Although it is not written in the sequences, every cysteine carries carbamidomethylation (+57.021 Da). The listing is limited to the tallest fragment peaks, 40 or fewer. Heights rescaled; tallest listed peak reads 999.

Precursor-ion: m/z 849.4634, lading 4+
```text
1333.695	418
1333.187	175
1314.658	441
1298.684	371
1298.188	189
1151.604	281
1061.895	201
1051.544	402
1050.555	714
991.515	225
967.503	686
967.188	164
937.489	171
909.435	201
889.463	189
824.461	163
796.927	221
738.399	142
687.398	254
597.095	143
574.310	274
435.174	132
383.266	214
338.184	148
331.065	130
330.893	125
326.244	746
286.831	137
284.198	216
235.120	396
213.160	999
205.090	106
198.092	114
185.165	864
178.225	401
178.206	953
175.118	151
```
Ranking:
1. IVLVAPHAGYIFIQTDKTIYTPEHLVHYR (confidence 90%)
PTMs: none; Elemental formula: C161H244N40O41; Intensity explained: 54%; From protein: Complement C3 (LOC714514, A0A5F7ZKP5); Residues the ladder does not order: I1-V2, V4-H7, A8-I19, P22-E23, V26-H27
Assignments: 175.118: y1; 185.165: a2; 213.160: b2; 235.120: PH internal; 284.198: LVA internal; 326.244: b3; 338.184: y2; 383.266: VLVA internal; 574.310: y4; 687.398: y5; 824.461: y6; 1050.555: y8; 1151.604: y9; 1314.658: y10; 1333.187: y22²⁺; 1333.695: y22²⁺ iso1

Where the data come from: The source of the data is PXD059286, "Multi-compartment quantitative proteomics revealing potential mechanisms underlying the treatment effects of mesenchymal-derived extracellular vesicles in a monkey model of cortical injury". Taxon: Macaca mulatta. High Select depletion of abundant plasma proteins, detergent-cocktail extraction, precipitation and on-pellet trypsin digestion (SEPOD); nano-LC on 65 cm CSH C18 column, 180 min gradient, Orbitrap Fusion Lumos DDA, 240k MS1, HCD MS2 in Orbitrap. Recorded for this sample: material: depleted plasma; health: cortical injury of primary motor cortex; time: 14 days after injury (before second infusion). Proteolysis was carried out with trypsin. The fragmentation method was HCD, and the measurements were made on Orbitrap Fusion Lumos.